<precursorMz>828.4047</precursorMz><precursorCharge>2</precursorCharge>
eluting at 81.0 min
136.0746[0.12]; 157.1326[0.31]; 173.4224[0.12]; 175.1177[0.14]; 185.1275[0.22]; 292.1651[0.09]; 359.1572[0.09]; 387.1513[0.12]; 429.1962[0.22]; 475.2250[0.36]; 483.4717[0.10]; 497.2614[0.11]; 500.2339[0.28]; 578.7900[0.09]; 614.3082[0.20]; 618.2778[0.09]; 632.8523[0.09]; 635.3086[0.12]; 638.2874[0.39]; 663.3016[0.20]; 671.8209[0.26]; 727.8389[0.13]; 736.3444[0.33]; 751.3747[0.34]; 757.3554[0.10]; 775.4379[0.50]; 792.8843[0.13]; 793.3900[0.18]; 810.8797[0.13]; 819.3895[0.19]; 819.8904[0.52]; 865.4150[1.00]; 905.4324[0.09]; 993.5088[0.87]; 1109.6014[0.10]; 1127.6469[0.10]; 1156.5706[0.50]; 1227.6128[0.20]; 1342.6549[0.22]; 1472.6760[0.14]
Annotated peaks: 136.07: immonium Y | 157.13: a2 | 175.12: y1 | 185.13: b2 | 292.17: YK internal | 429.20: b4 | 475.23: y4 | 497.26: y8++ | 500.23: b5 | 578.79: y9++ | 614.31: y10++ | 638.29: y5 | 663.30: b6 | 671.82: y11++ | 736.34: y12++ | 751.37: y6 | 792.88: y13++ | 793.39: y13++ iso1 | 819.39: prec-H2O++ | 819.89: prec-NH3++ | 865.42: y7 | 905.43: b8 | 993.51: y8 | 1156.57: y9 | 1227.61: y10
Top candidate: ALEDAYKNLYGNER (confidence 0.99)
Modifications: none
Chemical formula: C72H110N20O25
Explained intensity: 77%
Bonds covered: 11 of 13
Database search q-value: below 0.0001
Protein: YgeY family selenium metabolism-linked hydrolase (WMQ36_13990, A0ABV1D6P6)
Location: 350-363
Species: Enterocloster hominis
Precursor neutral mass: 1654.795 Da
Order taken from the database: G11-E13

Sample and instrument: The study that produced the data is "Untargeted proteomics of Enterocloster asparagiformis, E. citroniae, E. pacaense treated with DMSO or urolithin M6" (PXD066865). The sample: material: cell lysate; treatment: vehicle (DMSO); time: 4 h. Protease for the digest: trypsin. Spectra from Orbitrap Fusion.